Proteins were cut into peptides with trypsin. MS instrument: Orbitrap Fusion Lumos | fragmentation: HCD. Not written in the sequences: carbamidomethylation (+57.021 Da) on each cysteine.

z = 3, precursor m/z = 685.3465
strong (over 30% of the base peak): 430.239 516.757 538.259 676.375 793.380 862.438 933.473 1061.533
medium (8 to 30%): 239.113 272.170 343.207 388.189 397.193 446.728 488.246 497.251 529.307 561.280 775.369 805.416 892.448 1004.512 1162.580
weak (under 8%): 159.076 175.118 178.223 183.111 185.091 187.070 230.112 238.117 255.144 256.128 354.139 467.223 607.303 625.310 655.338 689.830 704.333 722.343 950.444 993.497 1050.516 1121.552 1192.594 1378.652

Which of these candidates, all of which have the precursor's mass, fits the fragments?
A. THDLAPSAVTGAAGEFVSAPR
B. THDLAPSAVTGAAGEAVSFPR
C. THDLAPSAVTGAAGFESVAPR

A fits best. b and y ions matched in the spectrum: 30 for A, 27 for B and 26 for C.

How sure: near certain
Peak annotations: SA internal (159.08), y1 (175.12), PS internal (185.09), GE internal (187.07), TGA internal (230.11), APS-H2O internal (238.12), b2 (239.11), y2-NH3 (255.14), APS internal (256.13), y2 (272.17), y3 (343.21), b3 (354.14), b8-H2O++ (388.19), b8++ (397.19), y4 (430.24), b9++ (446.73), b4 (467.22), b10-H2O++ (488.25), b10++ (497.25), b11-H2O++ (516.76), y5 (529.31), b5 (538.26), b12++ (561.28), b14++ (625.31), y6 (676.38), b15++ (689.83), b7-H2O (704.33), b7 (722.34), b8-H2O (775.37), b8 (793.38), y7 (805.42), y8 (862.44), b9 (892.45), y9 (933.47), b10 (993.50), y10 (1004.51), b11 (1050.52), y11 (1061.53), b12 (1121.55), y12 (1162.58), b13 (1192.59), b15 (1378.65)